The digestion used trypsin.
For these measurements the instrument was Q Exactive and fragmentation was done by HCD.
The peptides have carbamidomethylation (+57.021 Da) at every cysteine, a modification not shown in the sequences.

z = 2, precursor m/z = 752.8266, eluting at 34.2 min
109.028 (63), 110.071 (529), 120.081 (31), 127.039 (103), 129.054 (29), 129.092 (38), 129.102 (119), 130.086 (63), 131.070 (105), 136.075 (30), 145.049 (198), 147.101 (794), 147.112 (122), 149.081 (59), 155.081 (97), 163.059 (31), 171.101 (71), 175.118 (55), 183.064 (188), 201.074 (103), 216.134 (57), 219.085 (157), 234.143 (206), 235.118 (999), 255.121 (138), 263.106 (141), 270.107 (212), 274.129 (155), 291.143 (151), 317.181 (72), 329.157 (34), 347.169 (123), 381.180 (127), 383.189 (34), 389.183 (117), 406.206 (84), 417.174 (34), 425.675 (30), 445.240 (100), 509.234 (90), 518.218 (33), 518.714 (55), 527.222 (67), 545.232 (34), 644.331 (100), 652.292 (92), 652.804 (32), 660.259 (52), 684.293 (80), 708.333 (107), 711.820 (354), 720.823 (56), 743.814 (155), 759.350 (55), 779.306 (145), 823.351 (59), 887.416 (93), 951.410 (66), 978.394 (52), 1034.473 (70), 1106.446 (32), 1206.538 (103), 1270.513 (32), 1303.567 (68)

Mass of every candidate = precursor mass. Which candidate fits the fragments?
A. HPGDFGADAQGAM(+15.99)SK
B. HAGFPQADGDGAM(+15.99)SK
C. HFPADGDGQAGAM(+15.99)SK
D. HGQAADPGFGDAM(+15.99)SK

A

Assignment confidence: 99%
Fragment annotation:
ion	m/z
immonium H	110.071
immonium F	120.081
y1-H2O	129.102
y1-NH3	130.086
y1	147.112
internal PG	155.081
y2-H2O	216.134
y2	234.143
b2	235.118
internal PGD	270.107
b3-H2O	274.129
y3-CH4SO	317.181
y3	381.180
internal PGDF	417.174
b9-H2O++	425.675
y5-CH4SO	445.240
y5	509.234
b11-H2O++	518.218
b11-NH3++	518.714
b11++	527.222
internal PGDFGA	545.232
y7-CH4SO	644.331
y14-CH4SO++	652.292
y14++	684.293
y7	708.333
p-CH4SO++	720.823
p-H2O++	743.814
b8-H2O	779.306
y8	823.351
y10-CH4SO	887.416
y10	951.410
b10-H2O	978.394
b12-H2O	1106.446
y13-CH4SO	1206.538
y13	1270.513